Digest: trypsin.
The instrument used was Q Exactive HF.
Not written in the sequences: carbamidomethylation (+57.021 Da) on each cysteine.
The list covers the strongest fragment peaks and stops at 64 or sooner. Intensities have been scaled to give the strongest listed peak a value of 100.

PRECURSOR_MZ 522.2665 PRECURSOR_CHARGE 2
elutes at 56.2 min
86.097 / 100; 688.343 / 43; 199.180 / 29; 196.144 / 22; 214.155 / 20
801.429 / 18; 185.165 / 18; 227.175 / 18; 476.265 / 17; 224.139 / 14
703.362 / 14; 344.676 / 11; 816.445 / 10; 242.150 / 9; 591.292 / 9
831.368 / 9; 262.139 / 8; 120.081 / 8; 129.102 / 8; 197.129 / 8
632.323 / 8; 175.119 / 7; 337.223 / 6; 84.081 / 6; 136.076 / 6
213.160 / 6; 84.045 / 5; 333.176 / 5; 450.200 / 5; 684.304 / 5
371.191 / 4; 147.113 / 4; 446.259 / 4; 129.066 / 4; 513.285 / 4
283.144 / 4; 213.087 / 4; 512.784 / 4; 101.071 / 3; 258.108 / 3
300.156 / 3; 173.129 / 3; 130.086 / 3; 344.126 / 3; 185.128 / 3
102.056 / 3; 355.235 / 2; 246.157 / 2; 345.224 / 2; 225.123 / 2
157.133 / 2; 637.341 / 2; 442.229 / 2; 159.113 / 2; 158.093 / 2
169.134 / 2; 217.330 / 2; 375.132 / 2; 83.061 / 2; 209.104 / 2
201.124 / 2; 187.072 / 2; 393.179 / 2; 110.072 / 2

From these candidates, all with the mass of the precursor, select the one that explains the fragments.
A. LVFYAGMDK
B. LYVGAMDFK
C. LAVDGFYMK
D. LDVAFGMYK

A, LVFYAGMDK. b and y ion matches: 7 for A, 1 for B, 2 for C and 1 for D.

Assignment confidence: 99%
Peak annotations: 147.113 (y1 +K), 262.139 (y2 +D), 393.179 (y3 +M), 450.200 (y4 +G), 684.304 (y6 +YA), 831.368 (y7 +F), 213.160 (b2 +LV), 129.102 (y1-H2O), 130.086 (y1-NH3), 185.165 (a2), 375.132 (int. AGMD), 84.081 (K-NH3 immonium), 86.097 (L/I immonium), 120.081 (F immonium), 136.076 (Y immonium)
Another precursor seems to contribute: QILPDMVAR, charge 2, m/z 521.79; its peaks: 175.119 (y1), 242.150 (b2), 246.157 (y2), 345.224 (y3), 355.235 (b3), 476.265 (y4), 591.292 (y5), 688.343 (y6), 801.429 (y7)